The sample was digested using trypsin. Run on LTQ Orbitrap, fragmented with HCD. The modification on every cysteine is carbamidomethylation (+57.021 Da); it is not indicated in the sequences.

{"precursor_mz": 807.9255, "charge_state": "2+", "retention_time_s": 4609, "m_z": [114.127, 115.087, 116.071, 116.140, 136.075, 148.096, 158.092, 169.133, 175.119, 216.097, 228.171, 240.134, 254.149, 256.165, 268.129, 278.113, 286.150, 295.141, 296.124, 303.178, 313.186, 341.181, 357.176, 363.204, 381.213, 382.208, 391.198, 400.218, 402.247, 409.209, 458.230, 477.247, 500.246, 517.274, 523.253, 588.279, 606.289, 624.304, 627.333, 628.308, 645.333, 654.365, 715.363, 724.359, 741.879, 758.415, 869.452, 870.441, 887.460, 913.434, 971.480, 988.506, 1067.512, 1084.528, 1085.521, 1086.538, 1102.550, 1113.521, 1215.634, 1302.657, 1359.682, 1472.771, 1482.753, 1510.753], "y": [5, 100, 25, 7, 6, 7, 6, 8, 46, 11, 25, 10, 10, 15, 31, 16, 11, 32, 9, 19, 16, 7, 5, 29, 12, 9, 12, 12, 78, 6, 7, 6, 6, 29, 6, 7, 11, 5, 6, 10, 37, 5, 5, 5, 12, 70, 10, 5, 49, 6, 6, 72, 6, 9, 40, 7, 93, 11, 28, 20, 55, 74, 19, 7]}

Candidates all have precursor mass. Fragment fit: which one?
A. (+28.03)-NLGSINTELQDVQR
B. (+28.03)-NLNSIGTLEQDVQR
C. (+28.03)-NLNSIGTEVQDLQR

(+28.03)-NLGSINTELQDVQR (A). b and y ions matched in the spectrum: 16 for A, 10 for B and 8 for C.

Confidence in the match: 90%
Marked peaks:
mz,ion
115.087,a1
158.092,y1-NH3
175.119,y1
216.097,internal NT
228.171,a2
256.165,b2
286.150,y2-NH3
303.178,y2
313.186,b3
357.176,internal LQD
382.208,b4-H2O
400.218,b4
402.247,y3
500.246,y4-NH3
517.274,y4
628.308,y5-NH3
645.333,y5
758.415,y6
869.452,y7-H2O
887.460,y7
971.480,y8-NH3
988.506,y8
1085.521,y9-NH3
1102.550,y9
1215.634,y10
1302.657,y11
1359.682,y12
1472.771,y13